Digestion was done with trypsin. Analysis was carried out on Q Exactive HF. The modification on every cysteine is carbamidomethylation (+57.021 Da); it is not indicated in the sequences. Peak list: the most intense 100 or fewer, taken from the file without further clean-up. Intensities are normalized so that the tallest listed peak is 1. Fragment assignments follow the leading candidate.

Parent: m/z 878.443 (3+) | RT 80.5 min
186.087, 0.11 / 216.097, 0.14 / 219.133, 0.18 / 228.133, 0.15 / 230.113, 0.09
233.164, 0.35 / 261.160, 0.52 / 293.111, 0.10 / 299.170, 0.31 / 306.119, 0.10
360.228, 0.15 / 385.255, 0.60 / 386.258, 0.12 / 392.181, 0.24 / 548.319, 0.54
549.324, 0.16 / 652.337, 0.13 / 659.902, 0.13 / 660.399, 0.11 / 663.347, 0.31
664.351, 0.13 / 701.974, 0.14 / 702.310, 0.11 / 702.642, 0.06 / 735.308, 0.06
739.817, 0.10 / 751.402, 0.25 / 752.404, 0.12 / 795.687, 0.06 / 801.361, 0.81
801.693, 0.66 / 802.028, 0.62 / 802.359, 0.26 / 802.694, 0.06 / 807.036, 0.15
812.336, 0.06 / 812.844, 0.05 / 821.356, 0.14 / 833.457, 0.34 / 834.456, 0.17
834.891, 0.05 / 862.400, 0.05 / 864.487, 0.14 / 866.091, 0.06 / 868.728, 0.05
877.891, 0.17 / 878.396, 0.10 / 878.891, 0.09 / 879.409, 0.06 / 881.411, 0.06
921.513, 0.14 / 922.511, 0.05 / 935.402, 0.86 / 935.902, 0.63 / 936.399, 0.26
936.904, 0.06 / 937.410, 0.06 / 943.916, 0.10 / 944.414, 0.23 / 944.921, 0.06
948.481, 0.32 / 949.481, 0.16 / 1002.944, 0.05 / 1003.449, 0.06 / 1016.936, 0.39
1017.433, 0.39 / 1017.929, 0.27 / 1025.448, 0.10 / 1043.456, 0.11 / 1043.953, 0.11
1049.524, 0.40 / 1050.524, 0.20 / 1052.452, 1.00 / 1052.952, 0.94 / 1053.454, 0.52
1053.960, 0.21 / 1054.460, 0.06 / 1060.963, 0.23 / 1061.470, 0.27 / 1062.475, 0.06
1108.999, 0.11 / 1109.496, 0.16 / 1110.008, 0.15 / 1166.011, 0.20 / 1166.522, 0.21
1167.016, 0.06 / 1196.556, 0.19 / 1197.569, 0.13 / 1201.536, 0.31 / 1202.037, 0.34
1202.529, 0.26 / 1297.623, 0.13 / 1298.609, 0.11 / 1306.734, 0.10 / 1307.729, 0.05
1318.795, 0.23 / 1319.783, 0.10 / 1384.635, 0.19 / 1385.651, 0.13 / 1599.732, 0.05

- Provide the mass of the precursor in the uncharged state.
  Neutral mass = 3 × (m/z − 1.00728) = 2632.307 Da.

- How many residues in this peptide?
  The peptide has 23 residues.

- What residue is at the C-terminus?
  R, that is, arginine.

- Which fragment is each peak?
  - 233.164: a2
- 261.160: b2
- 360.228: b3
- 385.255: y3
- 386.258: y3 iso1
- 392.181: int. VYE
- 548.319: y4
- 549.324: y4 iso1
- 652.337: b5
- 663.347: y5
- 664.351: y5 iso1
- 751.402: b6
- 752.404: b6 iso1
- 833.457: y7
- 834.456: y7 iso1
- 864.487: b7
- 921.513: b8
- 922.511: b8 iso1
- 948.481: y8
- 949.481: y8 iso1
- 1049.524: y9
- 1050.524: y9 iso1
- 1196.556: y10
- 1197.569: y10 iso1
- 1297.623: y11
- 1384.635: y12
- 1599.732: y14

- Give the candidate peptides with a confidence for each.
  LFVYEVIGLSQSTM[Oxidation]TDGLDYPIR
Confidence in the match: high, 99%

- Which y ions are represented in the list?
  y3, y4, y5, y7, y8, y9, y10, y11, y12 and y14.

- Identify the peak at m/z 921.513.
  Ion b8 is the peak at m/z 921.513: the first 8 residues (LFVYEVIG), charge 1+.

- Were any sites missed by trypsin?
  None were missed.